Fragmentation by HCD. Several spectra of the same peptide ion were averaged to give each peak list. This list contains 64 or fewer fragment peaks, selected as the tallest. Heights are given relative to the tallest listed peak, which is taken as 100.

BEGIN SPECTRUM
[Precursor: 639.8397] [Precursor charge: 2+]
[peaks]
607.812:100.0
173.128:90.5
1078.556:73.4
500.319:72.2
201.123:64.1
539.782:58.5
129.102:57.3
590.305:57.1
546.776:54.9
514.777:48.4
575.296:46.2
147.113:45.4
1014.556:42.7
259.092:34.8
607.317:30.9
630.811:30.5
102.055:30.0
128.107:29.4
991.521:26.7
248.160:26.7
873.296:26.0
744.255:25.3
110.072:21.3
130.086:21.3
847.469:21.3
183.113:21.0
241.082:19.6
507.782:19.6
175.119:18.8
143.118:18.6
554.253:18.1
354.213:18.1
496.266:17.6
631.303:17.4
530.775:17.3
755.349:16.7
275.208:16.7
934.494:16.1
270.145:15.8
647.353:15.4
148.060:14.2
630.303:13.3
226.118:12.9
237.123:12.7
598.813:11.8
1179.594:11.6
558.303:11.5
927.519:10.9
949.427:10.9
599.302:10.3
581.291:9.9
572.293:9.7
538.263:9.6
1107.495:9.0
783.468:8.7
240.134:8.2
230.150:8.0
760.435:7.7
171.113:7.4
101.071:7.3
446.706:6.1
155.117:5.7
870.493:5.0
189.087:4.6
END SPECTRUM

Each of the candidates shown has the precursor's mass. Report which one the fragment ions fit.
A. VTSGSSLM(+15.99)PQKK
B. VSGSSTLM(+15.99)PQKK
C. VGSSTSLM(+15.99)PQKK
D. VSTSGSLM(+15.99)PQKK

Select A (VTSGSSLM(+15.99)PQKK).

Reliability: 0.99
Annotation:
101.071,Q immonium
129.102,y1-H2O
130.086,y1-NH3
147.113,y1
173.128,a2
183.113,b2-H2O
189.087,int TS
201.123,b2
226.118,int PQ
270.145,b3-H2O
275.208,y2
354.213,int PQK
496.266,y9^2
500.319,y4
507.782,y10-CH4SO^2
530.775,y10-H2O^2
539.782,y10^2
558.303,y11-CH4SO^2
590.305,y11^2
647.353,y5
760.435,y6
783.468,y7-CH4SO
847.469,y7
870.493,y8-CH4SO
927.519,y9-CH4SO
934.494,y8
991.521,y9
1014.556,y10-CH4SO
1078.556,y10
1179.594,y11